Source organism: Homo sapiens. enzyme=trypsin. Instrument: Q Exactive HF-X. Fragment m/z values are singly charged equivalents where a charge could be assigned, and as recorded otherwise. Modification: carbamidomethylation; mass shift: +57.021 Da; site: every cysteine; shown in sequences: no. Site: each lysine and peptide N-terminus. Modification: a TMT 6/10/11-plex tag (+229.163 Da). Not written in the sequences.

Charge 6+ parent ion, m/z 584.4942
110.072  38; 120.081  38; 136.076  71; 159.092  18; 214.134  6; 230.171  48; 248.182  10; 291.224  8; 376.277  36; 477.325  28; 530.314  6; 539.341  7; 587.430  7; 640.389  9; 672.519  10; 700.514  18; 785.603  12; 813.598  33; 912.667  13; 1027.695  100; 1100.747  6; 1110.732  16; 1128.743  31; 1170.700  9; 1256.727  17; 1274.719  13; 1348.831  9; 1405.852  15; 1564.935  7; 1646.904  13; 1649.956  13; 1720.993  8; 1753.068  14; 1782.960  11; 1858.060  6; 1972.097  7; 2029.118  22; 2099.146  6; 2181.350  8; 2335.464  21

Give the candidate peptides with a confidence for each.
KIIVDTYGGWGAHGGGAFSGKDYTK
Assignment confidence: 99%

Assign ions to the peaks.
110.07 = H immonium; 120.08 = F immonium; 136.08 = Y immonium; 159.09 = W immonium; 230.17 = whole tag; 376.28 = y(1); 477.33 = y(2); 530.31 = int GKD; 587.43 = b(1); 640.39 = y(3); 672.52 = a(2); 700.51 = b(2); 785.60 = a(3); 813.60 = b(3); 912.67 = b(4); 1027.70 = b(5); 1100.75 = a(6); 1110.73 = b(6)-H2O; 1128.74 = b(6); 1256.73 = y(7); 1348.83 = b(8); 1405.85 = b(9); 1782.96 = y(13); 2099.15 = b(17)

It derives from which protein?
S-adenosylmethionine synthase isoform type-1 (MAT1A, Q00266), residues 265 to 289 (other genes whose proteins hold it: 1).

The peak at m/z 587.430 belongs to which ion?
m/z 587.430 = b(1); the first residue (K), charge 1+.